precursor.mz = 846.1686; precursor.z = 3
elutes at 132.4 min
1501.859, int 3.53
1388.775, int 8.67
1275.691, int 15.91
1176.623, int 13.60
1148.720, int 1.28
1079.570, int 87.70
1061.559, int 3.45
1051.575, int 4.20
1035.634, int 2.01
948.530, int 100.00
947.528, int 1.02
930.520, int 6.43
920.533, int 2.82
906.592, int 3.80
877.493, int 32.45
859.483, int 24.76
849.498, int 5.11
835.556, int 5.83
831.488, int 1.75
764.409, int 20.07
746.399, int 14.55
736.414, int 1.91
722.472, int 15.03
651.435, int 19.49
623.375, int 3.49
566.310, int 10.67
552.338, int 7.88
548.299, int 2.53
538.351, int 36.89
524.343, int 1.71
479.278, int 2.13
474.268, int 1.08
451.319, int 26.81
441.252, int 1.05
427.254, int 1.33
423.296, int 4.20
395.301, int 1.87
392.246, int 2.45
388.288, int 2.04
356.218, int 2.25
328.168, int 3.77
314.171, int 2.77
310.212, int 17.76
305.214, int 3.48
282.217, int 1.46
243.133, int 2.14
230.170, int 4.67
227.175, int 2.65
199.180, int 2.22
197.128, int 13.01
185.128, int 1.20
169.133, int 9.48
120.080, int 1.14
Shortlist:
* (tmtpro)-SSSPTIAMPVLLEALALSK(tmtpro): secure
Formula: C102[13C]14H200N22[15N]4O33S; Precursor error: -0.1 ppm; Intensity explained: 97%; Backbone bonds with an ion: 17 of 18; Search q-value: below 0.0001; From protein: Anaphase-promoting complex subunit 5 (Anapc5, Q8BTZ4); Taxon: Mus musculus
Matched peaks: 169.133 is int PV-CO, 185.128 is int IA, 197.128 is int PV, 199.180 is int LL-CO, 227.175 is int LL, 243.133 is int LE, 305.214 is tag ion, 310.212 is int PVL, 314.171 is int LEA, 328.168 is int MPV, 356.218 is int LLE, 392.246 is b1, 423.296 is int PVLL, 427.254 is int LLEA, 441.252 is int MPVL, 451.319 is y1, 479.278 is b2, 538.351 is y2, 548.299 is b3-H2O, 552.338 is int PVLLE, 566.310 is b3, 623.375 is int PVLLEA, 651.435 is y3, 722.472 is y4, 736.414 is a5, 746.399 is b5-H2O, 764.409 is b5, 835.556 is y5, 849.498 is a6, 859.483 is b6-H2O, 877.493 is b6, 906.592 is y6, 920.533 is a7, 930.520 is b7-H2O, 948.530 is b7, 1035.634 is y7, 1051.575 is a8, 1061.559 is b8-H2O, 1079.570 is b8, 1148.720 is y8, 1176.623 is b9, 1275.691 is b10, 1388.775 is b11, 1501.859 is b12

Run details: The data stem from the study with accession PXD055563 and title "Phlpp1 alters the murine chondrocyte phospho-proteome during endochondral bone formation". Source organism: Mus musculus. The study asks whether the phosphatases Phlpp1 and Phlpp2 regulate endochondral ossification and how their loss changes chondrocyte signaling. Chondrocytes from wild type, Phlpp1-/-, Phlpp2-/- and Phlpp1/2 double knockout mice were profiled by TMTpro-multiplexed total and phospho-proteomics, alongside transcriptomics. The sample: material: chondrocytes; extract: total protein (unenriched); fraction: 09. Protein cleavage by trypsin. Measured on Orbitrap Fusion Lumos.